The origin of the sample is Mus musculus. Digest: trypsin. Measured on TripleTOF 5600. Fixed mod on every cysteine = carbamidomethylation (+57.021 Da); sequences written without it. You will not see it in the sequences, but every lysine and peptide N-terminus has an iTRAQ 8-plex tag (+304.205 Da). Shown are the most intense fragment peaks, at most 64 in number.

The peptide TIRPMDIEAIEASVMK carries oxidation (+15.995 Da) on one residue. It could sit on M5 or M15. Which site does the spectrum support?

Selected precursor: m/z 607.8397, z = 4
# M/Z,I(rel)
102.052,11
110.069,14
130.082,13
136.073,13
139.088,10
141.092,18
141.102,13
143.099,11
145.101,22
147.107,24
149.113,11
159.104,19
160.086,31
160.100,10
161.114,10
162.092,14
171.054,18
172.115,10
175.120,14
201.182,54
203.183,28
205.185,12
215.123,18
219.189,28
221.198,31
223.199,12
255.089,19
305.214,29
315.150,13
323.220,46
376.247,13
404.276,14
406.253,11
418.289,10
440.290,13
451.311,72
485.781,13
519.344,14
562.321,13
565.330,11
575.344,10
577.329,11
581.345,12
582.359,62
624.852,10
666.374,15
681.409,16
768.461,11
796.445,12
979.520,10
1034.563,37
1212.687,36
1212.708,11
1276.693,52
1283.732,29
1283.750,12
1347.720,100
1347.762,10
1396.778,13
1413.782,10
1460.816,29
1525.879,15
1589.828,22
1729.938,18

With the modification at M5, the peptide reads TIRPM[Oxidation]DIEAIEASVMK. y2 at 582.359, b8 at 1276.693 and b9 at 1347.720 can be matched with the modification on M5, but not with it on M15.

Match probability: 0.99
Marked peaks: [(305.214, "cleaved tag"), (406.253, "b1"), (451.311, "y1"), (519.344, "b2"), (565.330, "y2-NH3"), (582.359, "y2"), (768.461, "y4"), (1034.563, "b6"), (1212.687, "b8-CH4SO"), (1276.693, "b8"), (1283.732, "b9-CH4SO"), (1347.720, "b9"), (1460.816, "b10"), (1589.828, "b11"), (1729.938, "b13-H2O")]